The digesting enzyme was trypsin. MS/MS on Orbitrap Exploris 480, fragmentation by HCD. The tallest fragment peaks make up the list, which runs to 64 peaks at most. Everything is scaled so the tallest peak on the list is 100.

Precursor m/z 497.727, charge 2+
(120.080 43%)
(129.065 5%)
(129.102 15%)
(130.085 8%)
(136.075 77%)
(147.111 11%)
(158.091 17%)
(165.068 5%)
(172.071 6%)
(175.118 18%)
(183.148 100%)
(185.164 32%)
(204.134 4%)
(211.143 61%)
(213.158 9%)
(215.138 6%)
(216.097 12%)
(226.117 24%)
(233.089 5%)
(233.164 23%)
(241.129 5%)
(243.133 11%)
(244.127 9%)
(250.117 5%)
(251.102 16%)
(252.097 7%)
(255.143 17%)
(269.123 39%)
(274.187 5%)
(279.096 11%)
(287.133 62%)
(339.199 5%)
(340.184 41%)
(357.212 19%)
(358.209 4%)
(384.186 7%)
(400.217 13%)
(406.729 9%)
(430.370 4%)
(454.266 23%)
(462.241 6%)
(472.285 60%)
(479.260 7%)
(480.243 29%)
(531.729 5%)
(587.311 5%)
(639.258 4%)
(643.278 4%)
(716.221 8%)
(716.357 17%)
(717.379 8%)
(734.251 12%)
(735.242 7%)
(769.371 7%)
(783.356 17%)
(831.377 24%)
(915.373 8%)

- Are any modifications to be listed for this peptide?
  No, nothing to report.

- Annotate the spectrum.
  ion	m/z
y1 +R	175.118
y4 +PSL	472.285
y5 +D	587.311
y6 +E	716.357
y7 +D	831.377
b2 +YD	279.096
y1-NH3	158.091
y3-NH3	358.209
a2	251.102
imm(Y)	136.075

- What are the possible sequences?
  YDEDPSLR
Assignment confidence: 0.99